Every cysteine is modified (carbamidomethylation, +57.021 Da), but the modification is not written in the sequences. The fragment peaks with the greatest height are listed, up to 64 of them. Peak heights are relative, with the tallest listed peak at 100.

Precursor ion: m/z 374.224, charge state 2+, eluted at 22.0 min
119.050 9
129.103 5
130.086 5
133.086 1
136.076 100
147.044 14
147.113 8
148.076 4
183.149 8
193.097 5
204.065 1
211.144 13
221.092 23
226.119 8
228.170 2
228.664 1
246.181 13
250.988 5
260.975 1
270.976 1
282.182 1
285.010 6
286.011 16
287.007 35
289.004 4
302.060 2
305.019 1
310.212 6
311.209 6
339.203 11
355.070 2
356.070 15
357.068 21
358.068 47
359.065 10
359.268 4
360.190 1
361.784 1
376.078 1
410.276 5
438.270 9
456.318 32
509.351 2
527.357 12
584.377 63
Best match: YGAPLVK - 0.99
Share of listed intensity explained: 59% | From protein: Apoptosis-inducing factor 3 (AIFM3, Q96NN9) | Location: 112-118 | Observed mass: 746.433 Da
Interpreted peaks: {"147.11": "y1", "246.18": "y2", "359.27": "y3", "456.32": "y4", "228.66": "y4^2", "527.36": "y5", "584.38": "y6", "221.09": "b2", "129.10": "y1-H2O", "130.09": "y1-NH3", "228.17": "y2-H2O", "193.10": "a2", "183.15": "internal PL-CO", "211.14": "internal PL", "226.12": "internal GAP", "282.18": "internal APL", "310.21": "internal PLV", "339.20": "internal GAPL", "136.08": "Y immonium"}

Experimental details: Species of origin: Homo sapiens. The experiment used HCD for fragmentation.